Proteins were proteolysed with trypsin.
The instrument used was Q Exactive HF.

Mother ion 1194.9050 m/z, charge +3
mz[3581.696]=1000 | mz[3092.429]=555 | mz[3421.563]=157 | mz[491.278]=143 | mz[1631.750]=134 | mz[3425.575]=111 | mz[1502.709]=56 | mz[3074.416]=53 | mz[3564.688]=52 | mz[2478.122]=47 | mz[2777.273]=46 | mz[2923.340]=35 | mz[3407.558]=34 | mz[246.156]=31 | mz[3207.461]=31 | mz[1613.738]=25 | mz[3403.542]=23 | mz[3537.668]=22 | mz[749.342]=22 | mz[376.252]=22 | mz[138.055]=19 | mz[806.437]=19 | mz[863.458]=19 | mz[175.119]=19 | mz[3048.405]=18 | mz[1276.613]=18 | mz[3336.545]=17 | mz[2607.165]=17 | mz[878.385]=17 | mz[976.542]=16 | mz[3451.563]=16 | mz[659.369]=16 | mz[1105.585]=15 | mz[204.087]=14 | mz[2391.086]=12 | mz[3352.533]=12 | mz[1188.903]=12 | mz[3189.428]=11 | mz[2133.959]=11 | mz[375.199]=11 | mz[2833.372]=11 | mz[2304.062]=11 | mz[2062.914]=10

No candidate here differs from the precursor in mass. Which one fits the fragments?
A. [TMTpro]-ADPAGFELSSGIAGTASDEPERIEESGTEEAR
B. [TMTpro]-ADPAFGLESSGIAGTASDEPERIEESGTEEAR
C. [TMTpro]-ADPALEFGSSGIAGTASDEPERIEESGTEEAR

(B)
b and y ion matches: 20 for A, 24 for B and 19 for C.

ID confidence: secure
What each peak is: 175.119 [y1], 246.156 [y2], 375.199 [y3], 376.252 [b1], 491.278 [b2], 659.369 [b4], 749.342 [y7], 806.437 [b5], 863.458 [b6], 878.385 [y8], 976.542 [b7], 1105.585 [b8], 1188.903 [p-H2O³⁺], 1276.613 [y11], 1502.709 [y13], 1613.738 [y14-H2O], 1631.750 [y14], 2062.914 [y19], 2133.959 [y20], 2304.062 [y22], 2391.086 [y23], 2478.122 [y24], 2607.165 [y25], 2777.273 [y27], 3074.416 [y30-H2O], 3092.429 [y30], 3189.428 [y31-H2O], 3207.461 [y31]